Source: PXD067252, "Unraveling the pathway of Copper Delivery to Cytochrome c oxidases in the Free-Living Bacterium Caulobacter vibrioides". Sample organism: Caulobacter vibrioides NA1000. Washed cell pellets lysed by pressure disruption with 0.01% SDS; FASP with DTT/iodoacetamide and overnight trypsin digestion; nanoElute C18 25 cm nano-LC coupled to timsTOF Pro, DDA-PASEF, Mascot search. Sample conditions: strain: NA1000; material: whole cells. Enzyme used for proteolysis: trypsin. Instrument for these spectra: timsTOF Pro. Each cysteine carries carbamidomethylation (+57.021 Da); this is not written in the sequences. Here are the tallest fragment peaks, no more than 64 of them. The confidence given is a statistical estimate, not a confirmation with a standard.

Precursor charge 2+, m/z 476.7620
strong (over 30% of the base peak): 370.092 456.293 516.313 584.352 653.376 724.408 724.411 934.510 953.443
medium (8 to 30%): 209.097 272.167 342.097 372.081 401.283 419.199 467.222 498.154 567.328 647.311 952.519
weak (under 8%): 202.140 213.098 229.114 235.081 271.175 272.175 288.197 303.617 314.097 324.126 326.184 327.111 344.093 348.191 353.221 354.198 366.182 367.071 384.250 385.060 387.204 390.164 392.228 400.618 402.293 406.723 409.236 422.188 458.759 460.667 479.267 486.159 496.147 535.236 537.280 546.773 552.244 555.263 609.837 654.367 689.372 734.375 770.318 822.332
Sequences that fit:
1. EVAHDILR | probable, 95%
Monoisotopic mass: 951.5138 Da; Matched intensity: 35%; Backbone bonds with an ion: 4 of 7; Protein: DUF2336 domain-containing protein (CCNA_02408, A0A0H3CC06); Location: 47-54; Species: Caulobacter vibrioides
Identified fragments:
b2	229.114
y2-NH3	271.175
y6-NH3++	354.198
y3	401.283
b4-H2O	419.199
y4	516.313
b5	552.244
b6-H2O	647.311
y5	653.376
y6	724.411
precursor	952.519